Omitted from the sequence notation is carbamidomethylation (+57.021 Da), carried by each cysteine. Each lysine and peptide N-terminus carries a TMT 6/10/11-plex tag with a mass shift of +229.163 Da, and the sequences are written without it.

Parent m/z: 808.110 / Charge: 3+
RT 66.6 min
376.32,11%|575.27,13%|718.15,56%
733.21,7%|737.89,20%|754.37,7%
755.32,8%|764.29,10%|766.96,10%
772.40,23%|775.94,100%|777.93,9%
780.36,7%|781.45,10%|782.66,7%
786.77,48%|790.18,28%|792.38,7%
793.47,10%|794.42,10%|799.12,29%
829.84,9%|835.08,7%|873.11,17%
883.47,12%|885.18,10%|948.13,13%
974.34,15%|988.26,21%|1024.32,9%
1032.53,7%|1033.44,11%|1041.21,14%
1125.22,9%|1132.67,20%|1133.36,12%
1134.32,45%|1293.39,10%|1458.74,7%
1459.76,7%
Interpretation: QGLETDN[Deamidated]KELACEVK
ID confidence: secure
Runners-up: none found
Modifications: deamidation on N7
Chemical formula: C95[13C]12H179N22[15N]3O35S
Monoisotopic mass: 2421.3030 Da
Bond coverage: 9 of 14
From protein: Myosin-10 (MYH10, P35580)
Protein positions: 1227-1241
Organism: Homo sapiens
Stretches of unproven order: G2-E4, T5-D6, K8-E9, C12-E13
Ion assignments:
376.32 y1+
718.15 y8++
737.89 b9++
764.29 y4+
775.94 y9++
829.84 b11++
835.08 y5+
873.11 b6+
883.47 y11++
948.13 y12++ or y6+
974.34 b13++
988.26 b7+
1033.44 y14++

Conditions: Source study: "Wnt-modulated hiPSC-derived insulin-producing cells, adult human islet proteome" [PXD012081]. The analysed material came from Homo sapiens. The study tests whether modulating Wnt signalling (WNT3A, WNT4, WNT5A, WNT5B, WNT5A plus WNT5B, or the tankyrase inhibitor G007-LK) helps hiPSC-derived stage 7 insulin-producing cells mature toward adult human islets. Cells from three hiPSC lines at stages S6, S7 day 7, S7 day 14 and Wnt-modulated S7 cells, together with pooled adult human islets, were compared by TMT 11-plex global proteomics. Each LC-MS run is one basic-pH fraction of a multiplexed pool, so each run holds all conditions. Experimental condition: run type: fraction series; material: hiPSC-derived pancreatic endocrine cells and adult pancreatic islets (mixed in TMT pool); extract: basic pH reversed-phase peptide fraction. The digesting enzyme was trypsin. Acquired on Orbitrap Fusion with CID. MS2 resolution: low (0.5 m/z tolerance).